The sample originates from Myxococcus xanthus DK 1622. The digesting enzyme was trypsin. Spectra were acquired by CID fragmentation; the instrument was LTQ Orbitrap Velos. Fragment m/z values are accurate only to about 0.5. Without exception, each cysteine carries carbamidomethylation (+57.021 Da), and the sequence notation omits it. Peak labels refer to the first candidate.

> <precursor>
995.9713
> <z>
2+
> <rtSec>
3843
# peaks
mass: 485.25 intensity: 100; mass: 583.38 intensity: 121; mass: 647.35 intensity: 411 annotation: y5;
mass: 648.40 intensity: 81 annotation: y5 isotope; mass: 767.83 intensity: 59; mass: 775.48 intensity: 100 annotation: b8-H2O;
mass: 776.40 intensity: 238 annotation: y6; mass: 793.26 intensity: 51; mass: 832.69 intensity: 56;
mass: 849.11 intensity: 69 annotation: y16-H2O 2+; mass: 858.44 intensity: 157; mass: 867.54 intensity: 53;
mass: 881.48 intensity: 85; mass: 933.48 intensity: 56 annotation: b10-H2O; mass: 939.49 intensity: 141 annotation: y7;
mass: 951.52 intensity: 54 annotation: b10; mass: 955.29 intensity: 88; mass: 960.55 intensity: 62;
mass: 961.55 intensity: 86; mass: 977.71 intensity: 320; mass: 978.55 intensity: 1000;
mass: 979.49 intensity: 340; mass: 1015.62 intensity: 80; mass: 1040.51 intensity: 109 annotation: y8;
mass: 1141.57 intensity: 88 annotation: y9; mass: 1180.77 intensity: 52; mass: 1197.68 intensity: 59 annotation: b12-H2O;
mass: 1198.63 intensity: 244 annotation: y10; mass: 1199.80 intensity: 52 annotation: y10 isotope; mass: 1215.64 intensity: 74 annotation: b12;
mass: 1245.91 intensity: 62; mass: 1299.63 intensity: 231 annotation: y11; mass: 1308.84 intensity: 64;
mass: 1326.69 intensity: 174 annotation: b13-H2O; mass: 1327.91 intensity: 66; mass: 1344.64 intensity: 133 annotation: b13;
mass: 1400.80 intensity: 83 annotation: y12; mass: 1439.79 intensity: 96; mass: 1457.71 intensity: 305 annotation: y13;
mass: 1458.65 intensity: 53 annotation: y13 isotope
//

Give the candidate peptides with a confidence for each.
IYTGVGTTGTTYEPM(ox)DLR
Reliability: near certain

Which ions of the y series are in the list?
y5, y6, y7, y8, y9, y10, y11, y12 and y13.

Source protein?
Lipoprotein (MXAN_0976, Q1DDN6), residues 72 to 89.

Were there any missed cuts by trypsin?
No missed sites.

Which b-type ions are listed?
b10, b12 and b13.